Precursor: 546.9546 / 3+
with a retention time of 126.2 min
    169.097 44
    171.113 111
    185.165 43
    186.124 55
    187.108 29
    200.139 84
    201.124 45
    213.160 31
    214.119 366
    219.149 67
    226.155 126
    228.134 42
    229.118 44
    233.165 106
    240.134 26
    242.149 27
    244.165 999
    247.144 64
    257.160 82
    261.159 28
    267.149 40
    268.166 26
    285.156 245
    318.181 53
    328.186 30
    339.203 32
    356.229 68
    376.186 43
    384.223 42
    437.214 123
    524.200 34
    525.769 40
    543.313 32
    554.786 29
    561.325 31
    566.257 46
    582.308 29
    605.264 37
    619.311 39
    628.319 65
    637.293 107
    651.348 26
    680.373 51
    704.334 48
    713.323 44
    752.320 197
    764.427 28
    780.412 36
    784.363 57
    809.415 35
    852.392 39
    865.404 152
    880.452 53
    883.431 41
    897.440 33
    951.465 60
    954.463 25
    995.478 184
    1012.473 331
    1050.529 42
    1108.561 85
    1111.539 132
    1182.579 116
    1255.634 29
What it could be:
1) GGVAVFIDAEHALDPK (near certain, 99%)
Mods: none
Chemical formula: C74H115N19O23
Calculated mass: 1637.8413 Da
Precursor error: +0.4 ppm
Explained intensity: 59%
Cleavages seen: 10 of 15
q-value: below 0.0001
Organism: Aquifex aeolicus
Precursor neutral mass: 1637.842 Da
Stretches of unproven order: G1-V3, A12-D14, P15-K16
Ion assignments: a3 at 186.124, internal ID-CO at 201.124, b3 at 214.119, internal VF-CO at 219.149, y2-H2O at 226.155, internal GVA at 228.134, internal ID at 229.118, internal FI-CO at 233.165, y2 at 244.165, internal VF at 247.144, a4 at 257.160, internal FI at 261.159, b4 at 285.156, internal AVF at 318.181, a5 at 356.229, internal FID at 376.186, b5 at 384.223, internal HALD at 437.214, y5 at 543.313, y10(2+) at 554.786, y11-H2O(2+) at 619.311, y11(2+) at 628.319, y6 at 680.373, y7 at 809.415, y8 at 880.452, y9 at 995.478, y10 at 1108.561, y11 at 1255.634
Likely also present: VAALVEAGVDVIVVDTAHGHSK, charge 4, m/z 547.55; its peaks: b2 at 171.113, b3 at 242.149, y8 at 852.392, y9 at 951.465, y10 at 1050.529

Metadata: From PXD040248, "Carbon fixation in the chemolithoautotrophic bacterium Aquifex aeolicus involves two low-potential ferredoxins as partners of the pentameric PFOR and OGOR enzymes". Sample origin: Aquifex aeolicus. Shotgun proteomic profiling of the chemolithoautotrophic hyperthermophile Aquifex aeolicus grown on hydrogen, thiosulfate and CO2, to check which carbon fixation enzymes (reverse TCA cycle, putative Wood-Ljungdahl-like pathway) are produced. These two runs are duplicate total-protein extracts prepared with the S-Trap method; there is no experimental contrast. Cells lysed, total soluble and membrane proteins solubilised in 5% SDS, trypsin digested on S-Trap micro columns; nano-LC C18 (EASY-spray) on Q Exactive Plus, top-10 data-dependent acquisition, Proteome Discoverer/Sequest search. Experimental condition: strain: VF5; material: cells; medium: SME mineral medium with thiosulfate under H2/CO2; time: late exponential phase; extract: total protein extract (5% SDS), S-Trap digestion. Enzymatic digestion was performed using trypsin. Fragmentation method: HCD.